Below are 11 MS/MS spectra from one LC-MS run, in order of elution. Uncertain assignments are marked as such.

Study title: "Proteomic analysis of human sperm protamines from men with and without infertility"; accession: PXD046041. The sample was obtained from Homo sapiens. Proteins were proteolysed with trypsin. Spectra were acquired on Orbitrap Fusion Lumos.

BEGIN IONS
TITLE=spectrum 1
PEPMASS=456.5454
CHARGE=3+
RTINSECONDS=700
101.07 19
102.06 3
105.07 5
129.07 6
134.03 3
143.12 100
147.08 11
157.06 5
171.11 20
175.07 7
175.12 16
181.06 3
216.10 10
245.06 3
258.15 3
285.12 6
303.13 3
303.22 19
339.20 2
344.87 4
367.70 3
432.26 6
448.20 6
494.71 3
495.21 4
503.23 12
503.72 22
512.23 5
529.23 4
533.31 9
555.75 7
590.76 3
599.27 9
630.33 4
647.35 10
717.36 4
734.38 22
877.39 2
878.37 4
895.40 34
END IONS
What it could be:
#1 GLSSQ[+0.9840]C[+57.0215]SNTEKR: 0.95
Matched intensity: 76%
Backbone bonds with an ion: 9 of 11
Residues the ladder does not order: G1-L2, Q5-C6
Assignments: 102.06 [immonium E] | 143.12 [a2] | 147.08 [internal SS-28] | 157.06 [internal SS-18] | 171.11 [b2] | 175.07 [internal SS] | 175.12 [y1] | 216.10 [internal NT] | 258.15 [b3] | 285.12 [internal SNT-18] | 303.13 [internal SNT] | 303.22 [y2] | 367.70 [y6^2] | 432.26 [y3] | 503.23 [y8-18^2] | 503.72 [y8-17^2] | 512.23 [y8^2] | 533.31 [y4] | 555.75 [y9^2] | 590.76 [y10-17^2] | 599.27 [y10^2] | 630.33 [y5-17] | 647.35 [y5] | 717.36 [y6-17] | 734.38 [y6] | 877.39 [y7-17]

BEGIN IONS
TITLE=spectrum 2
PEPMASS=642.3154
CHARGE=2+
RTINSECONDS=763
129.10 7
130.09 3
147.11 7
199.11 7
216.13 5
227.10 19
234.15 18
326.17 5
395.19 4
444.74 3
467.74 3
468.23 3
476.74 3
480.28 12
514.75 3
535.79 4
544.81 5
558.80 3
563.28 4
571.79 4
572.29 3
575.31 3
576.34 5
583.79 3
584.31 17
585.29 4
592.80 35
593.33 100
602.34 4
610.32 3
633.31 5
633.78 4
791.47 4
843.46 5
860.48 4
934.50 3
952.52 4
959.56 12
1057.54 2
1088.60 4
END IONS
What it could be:
#1 PEVS[+79.9663]SKGATISK: 0.95
Matched intensity: 68%
Backbone bonds with an ion: 6 of 11
Residues the ladder does not order: P1-E2, S5-K6, G7-I10
Assignments: 129.10 [y1-18] | 130.09 [y1-17] | 147.11 [y1] | 199.11 [a2] | 216.13 [y2-18] | 227.10 [b2] | 234.15 [y2] | 326.17 [b3] | 395.19 [b4-98] | 480.28 [y10-98^2] | 544.81 [y11-98^2] | 576.34 [y6] | 593.33 [p-98^2] | 610.32 [b6-98] | 633.31 [p-18^2] | 791.47 [y8] | 860.48 [y9-98] | 952.52 [b10-98] | 959.56 [y10-98] | 1057.54 [y10] | 1088.60 [y11-98]

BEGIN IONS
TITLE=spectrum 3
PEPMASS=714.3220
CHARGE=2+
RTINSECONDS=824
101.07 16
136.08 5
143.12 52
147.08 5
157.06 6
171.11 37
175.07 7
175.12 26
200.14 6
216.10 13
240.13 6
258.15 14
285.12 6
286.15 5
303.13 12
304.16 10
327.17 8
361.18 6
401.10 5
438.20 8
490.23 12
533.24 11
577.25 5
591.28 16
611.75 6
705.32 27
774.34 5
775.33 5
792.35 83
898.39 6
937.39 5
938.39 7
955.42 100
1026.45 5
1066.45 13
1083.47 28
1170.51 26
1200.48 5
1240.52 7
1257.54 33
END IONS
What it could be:
#1 GISSQYSNTE[+57.0215]ER: 0.50
#2 GISSQYSNTEE[+57.0215]R: 0.25
Assignments under the best match: 101.07 [immonium Q] | 136.08 [immonium Y] | 143.12 [a2] | 147.08 [internal SS-28] | 157.06 [internal SS-18] | 171.11 [b2] | 175.07 [internal SS] | 175.12 [y1] | 216.10 [internal SQ] | 240.13 [b3-18] | 258.15 [b3] | 285.12 [internal SSQ-18] | 286.15 [y2-18] | 303.13 [internal SSQ] | 304.16 [y2] | 327.17 [b4-18] | 490.23 [y3] | 533.24 [y8-18^2] | 577.25 [y9-17^2] | 591.28 [y4] | 705.32 [y5] | 774.34 [y6-18] | 775.33 [y6-17] | 792.35 [y6] | 938.39 [y7-17] | 955.42 [y7] | 1066.45 [y8-17] | 1083.47 [y8] | 1170.51 [y9] | 1240.52 [y10-17] | 1257.54 [y10]

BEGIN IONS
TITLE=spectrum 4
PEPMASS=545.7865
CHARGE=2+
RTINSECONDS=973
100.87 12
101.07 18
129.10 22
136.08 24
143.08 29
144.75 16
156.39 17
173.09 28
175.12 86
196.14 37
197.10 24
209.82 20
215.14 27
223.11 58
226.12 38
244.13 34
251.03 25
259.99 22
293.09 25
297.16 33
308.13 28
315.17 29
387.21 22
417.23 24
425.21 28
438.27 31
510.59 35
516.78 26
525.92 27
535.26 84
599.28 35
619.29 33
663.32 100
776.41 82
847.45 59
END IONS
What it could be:
#1 AATAIQSAW[+15.9949]R: 0.70
Assignments: 101.07 [immonium Q] | 143.08 [b2] | 173.09 [internal AT] | 175.12 [y1] | 226.12 [b3-18] | 244.13 [b3] | 297.16 [b4-18] | 315.17 [b4] | 535.26 [y4] | 663.32 [y5] | 776.41 [y6] | 847.45 [y7]

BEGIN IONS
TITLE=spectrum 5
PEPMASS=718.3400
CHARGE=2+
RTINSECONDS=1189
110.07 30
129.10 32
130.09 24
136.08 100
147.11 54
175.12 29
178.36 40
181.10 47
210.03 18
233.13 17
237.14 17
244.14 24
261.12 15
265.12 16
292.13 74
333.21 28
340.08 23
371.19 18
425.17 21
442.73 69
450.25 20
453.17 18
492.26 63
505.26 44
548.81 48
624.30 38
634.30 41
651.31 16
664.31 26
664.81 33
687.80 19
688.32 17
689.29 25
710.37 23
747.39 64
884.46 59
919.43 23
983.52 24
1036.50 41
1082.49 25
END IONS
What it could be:
#1 STC[+47.9847]LVHIEGDSVK: 0.90
Matched intensity: 53%
Backbone bonds with an ion: 9 of 12
Residues the ladder does not order: S1-T2, G9-D10, S11-V12
Assignments: 110.07 [immonium H] | 129.10 [y1-18] | 130.09 [y1-17] | 147.11 [y1] | 237.14 [internal VH] | 333.21 [y3] | 340.08 [b3] | 425.17 [a4] | 442.73 [y8^2] | 453.17 [b4] | 492.26 [y9^2] | 505.26 [y5] | 548.81 [y10^2] | 624.30 [y11^2] | 634.30 [y6] | 689.29 [b6] | 747.39 [y7] | 884.46 [y8] | 983.52 [y9]

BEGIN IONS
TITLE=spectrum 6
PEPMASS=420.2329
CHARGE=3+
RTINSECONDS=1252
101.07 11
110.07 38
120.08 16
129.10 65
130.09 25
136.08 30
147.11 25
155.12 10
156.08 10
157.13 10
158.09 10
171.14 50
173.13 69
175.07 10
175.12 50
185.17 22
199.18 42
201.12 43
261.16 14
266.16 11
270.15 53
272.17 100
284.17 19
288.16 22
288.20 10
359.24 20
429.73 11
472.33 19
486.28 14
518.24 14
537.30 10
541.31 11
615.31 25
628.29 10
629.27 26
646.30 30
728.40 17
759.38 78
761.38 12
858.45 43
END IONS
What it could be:
#1 LSSLVIQM[+31.9898]AHK: 0.85
Matched intensity: 55%
Backbone bonds with an ion: 8 of 10
Residues the ladder does not order: L1-S2, M8-A9
Assignments: 101.07 [immonium Q] | 110.07 [immonium H] | 129.10 [y1-18] | 130.09 [y1-17] | 147.11 [y1] | 173.13 [a2] | 175.07 [internal SS] | 201.12 [b2] | 266.16 [y2-18] | 270.15 [b3-18] | 284.17 [y2] | 288.16 [b3] | 429.73 [y7^2] | 486.28 [y8^2] | 518.24 [y4] | 629.27 [y5-17] | 646.30 [y5] | 759.38 [y6] | 858.45 [y7]

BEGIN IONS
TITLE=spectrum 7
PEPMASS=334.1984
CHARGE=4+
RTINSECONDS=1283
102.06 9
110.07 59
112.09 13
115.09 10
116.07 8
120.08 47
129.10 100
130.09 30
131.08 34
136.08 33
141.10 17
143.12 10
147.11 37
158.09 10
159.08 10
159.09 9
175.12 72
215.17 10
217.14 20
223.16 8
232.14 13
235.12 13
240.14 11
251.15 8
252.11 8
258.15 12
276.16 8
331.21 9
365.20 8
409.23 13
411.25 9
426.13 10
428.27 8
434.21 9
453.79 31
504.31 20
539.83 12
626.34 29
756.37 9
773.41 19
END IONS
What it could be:
#1 SAPATGGVK[+28.0313]KPHR: 0.45
#2 SAPATGGVKK[+28.0313]PHR: 0.45
Assignments under the best match: 110.07 [immonium H] | 112.09 [immonium R-17] | 131.08 [a2] | 158.09 [y1-17] | 159.08 [b2] | 175.12 [y1] | 240.14 [internal APA] | 409.23 [y3] | 453.79 [y8^2] | 504.31 [y9^2] | 539.83 [y10^2]

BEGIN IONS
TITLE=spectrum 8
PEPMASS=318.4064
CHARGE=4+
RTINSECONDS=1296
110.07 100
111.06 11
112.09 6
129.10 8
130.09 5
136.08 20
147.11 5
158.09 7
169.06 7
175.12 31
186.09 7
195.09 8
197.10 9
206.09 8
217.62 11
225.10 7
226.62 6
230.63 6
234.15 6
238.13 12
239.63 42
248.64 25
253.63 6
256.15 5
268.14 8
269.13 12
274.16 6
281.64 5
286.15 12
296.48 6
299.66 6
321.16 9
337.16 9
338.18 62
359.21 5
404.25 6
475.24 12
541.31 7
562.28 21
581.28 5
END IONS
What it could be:
#1 ERTHGQSHYR: 0.99
Matched intensity: 68%
Backbone bonds with an ion: 6 of 9
Residues the ladder does not order: E1-R2, T3-G5
Assignments: 110.07 [immonium H] | 112.09 [immonium R-17] | 136.08 [immonium Y] | 158.09 [y1-17] | 175.12 [y1] | 186.09 [internal GQ] | 195.09 [internal HG] | 197.10 [internal SH-28] | 225.10 [internal SH] | 238.13 [y3^2] | 253.63 [b4-18^2] | 268.14 [b2-18] | 269.13 [b2-17] | 281.64 [y4^2] | 286.15 [b2] | 321.16 [y2-17] | 337.16 [y5-17^2] | 338.18 [y2] | 359.21 [a3] | 475.24 [y3] | 562.28 [y4] | 581.28 [b5]

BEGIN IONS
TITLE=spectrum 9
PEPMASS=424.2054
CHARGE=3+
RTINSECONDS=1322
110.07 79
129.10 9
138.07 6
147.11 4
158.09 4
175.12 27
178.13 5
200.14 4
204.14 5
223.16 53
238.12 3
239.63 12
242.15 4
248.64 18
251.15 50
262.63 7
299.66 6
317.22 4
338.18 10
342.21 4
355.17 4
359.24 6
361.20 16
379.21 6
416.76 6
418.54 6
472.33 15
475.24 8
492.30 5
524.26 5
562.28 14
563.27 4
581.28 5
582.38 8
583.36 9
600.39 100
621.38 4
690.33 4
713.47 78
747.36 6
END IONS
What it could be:
#1 ERTHGQSHYR: 0.99
Matched intensity: 30%
Backbone bonds with an ion: 6 of 9
Residues the ladder does not order: E1-H4
Assignments: 110.07 [immonium H] | 158.09 [y1-17] | 175.12 [y1] | 262.63 [b4^2] | 338.18 [y2] | 355.17 [b6^2] | 418.54 [p-17^3] | 475.24 [y3] | 524.26 [b4] | 562.28 [y4] | 563.27 [b5-18] | 581.28 [b5] | 690.33 [y5] | 747.36 [y6]

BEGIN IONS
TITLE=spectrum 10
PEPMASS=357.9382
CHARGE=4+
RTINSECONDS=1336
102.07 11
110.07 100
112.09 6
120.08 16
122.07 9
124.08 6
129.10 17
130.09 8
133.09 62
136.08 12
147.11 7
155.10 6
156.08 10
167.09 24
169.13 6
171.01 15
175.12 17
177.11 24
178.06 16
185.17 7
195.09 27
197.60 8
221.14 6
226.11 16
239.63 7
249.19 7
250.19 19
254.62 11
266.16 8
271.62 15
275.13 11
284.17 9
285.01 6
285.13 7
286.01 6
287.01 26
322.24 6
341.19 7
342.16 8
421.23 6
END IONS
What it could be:
#1 GHFH[+57.0215]M[+15.9949]IVIHHK: 0.25
#2 GHFHM[+15.9949]IVIH[+57.0215]HK: 0.15
Assignments under the best match: 110.07 [immonium H] | 120.08 [immonium F] | 129.10 [y1-18] | 130.09 [y1-17] | 147.11 [y1] | 167.09 [a2] | 195.09 [b2] | 266.16 [y2-18] | 284.17 [y2] | 342.16 [b3] | 421.23 [y3]

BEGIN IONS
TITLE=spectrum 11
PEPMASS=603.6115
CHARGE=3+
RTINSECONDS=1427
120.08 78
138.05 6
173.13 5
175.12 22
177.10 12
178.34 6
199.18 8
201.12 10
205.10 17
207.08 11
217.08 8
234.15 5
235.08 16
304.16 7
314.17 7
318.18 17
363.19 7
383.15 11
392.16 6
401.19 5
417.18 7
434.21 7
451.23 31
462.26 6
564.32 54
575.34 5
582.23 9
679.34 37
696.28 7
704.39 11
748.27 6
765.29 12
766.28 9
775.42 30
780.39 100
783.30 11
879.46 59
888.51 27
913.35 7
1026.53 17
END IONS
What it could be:
#1 AM[+31.9898]SIM[+15.9949]NSFVTDIFER: 0.90
Matched intensity: 73%
Backbone bonds with an ion: 11 of 14
Residues the ladder does not order: A1-M2, S3-M5
Assignments: 120.08 [immonium F] | 173.13 [internal SI-28] | 175.12 [y1] | 201.12 [internal SI] | 207.08 [a2] | 217.08 [internal TD] | 235.08 [b2] | 304.16 [y2] | 417.18 [b4-18] | 434.21 [y3-17] | 451.23 [y3] | 564.32 [y4] | 582.23 [b5] | 679.34 [y5] | 696.28 [b6] | 765.29 [b7-18] | 766.28 [b7-17] | 780.39 [y6] | 783.30 [b7] | 879.46 [y7] | 913.35 [b8-17] | 1026.53 [y8]